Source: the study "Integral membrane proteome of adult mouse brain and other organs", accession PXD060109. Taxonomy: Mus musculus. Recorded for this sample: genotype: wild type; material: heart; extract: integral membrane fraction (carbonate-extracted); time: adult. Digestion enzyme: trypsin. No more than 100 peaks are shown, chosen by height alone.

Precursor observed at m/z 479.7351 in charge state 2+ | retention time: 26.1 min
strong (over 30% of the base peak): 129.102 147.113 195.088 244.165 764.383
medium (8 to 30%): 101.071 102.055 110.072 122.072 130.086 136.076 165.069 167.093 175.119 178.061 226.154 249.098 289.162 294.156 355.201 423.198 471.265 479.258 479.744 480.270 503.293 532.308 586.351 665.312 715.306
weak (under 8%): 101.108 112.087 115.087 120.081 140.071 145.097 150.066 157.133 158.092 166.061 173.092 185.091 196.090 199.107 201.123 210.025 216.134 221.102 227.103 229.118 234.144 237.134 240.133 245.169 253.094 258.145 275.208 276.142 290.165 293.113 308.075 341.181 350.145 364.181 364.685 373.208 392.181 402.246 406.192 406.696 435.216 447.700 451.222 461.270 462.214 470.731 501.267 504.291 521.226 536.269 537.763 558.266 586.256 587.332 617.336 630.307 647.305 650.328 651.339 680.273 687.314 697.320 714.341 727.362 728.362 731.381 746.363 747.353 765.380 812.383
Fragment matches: 147.113 (y1), 244.165 (y2), 373.208 (y3), 536.269 (y4), 665.312 (y5), 764.383 (y6), 451.222 (y7++), 195.088 (b2), 294.156 (b3), 423.198 (b4), 586.256 (b5), 715.306 (b6), 129.102 (y1-H2O), 130.086 (y1-NH3), 226.154 (y2-H2O), 355.201 (y3-H2O), 647.305 (y5-H2O), 746.363 (y6-H2O), 747.353 (y6-NH3), 276.142 (b3-H2O), 167.093 (a2), 558.266 (a5), 470.731 (precursor-H2O++), 199.107 (int EP-CO), 201.123 (int VE-CO), 227.103 (int EP), 229.118 (int VE), 237.134 (int HV), 293.113 (int EY), 392.181 (int VEY), 521.226 (int VEYE), 101.108 (immonium K), 102.055 (immonium E), 110.072 (immonium H), 136.076 (immonium Y), 196.090 (b2 iso1), 245.169 (y2 iso1), 765.380 (y6 iso1)
Plausible peptides:
1) GHVEYEPK, almost certain
Theoretical neutral mass: 957.4556 Da
Mass error: +0.1 ppm
Matched intensity: 59%
Backbone bonds with an ion: 7 of 7
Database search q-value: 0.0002
Protein: Glutathione hydrolase 5 proenzyme (Ggt5, Q9Z2A9)
Location: 513-520
Taxon: Mus musculus
Measured neutral mass: 957.456 Da
Probable second peptide in the scan: M[Oxidation]C[Carbamidomethyl]M[Oxidation]TLGGR/2 at m/z 479.20, with 175.119 (y1), 289.162 (y3), 308.075 (b2), 402.246 (y4), 503.293 (y5), 650.328 (y6)